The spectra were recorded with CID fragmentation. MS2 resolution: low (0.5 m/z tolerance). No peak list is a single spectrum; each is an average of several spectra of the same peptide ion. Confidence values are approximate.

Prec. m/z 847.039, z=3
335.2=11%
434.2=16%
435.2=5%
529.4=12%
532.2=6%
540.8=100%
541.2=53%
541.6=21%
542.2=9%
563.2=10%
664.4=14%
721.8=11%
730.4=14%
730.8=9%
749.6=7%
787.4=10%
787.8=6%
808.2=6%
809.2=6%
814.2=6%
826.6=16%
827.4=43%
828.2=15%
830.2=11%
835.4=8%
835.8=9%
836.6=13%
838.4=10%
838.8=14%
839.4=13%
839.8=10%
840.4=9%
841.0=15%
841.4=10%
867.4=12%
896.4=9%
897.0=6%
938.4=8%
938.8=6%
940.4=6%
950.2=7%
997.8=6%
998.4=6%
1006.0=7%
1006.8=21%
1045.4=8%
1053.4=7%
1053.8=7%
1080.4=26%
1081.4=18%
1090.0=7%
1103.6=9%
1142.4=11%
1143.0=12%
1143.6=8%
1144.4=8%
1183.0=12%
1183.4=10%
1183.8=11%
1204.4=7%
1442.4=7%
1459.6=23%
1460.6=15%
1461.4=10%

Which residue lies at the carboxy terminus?
The residue is arginine (R).

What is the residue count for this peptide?
Length: 23 residues.

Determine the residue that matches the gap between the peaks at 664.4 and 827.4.
Gap 163.0: tyrosine (Y), residue mass 163.1.

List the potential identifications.
GVVSWGYGC[+57.0215]ADSGYPGVYTEVC[+57.0215]R (99%)

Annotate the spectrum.
335.2  y(2)
434.2  y(3)
435.2  y(3) isotope
529.4  b(5)
540.8  y(9)(2+)
563.2  y(4)
664.4  y(5)
730.4  b(14)(2+)
749.6  b(7)
787.4  y(14)(2+)
827.4  y(6)
841.0  parent-H2O(3+)
867.4  y(15)(2+)
938.4  b(18)(2+) or a(9)
1006.0  y(18)(2+)
1053.8  b(20)(2+)
1080.4  y(9)
1081.4  y(9) isotope
1090.0  y(19)-H2O(2+)
1142.4  y(20)(2+)
1183.0  b(22)(2+) or y(21)-H2O(2+)
1459.6  b(14)
1460.6  b(14) isotope

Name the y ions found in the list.
y2, y3, y4, y5, y6, y9, y14, y15, y18 and y20.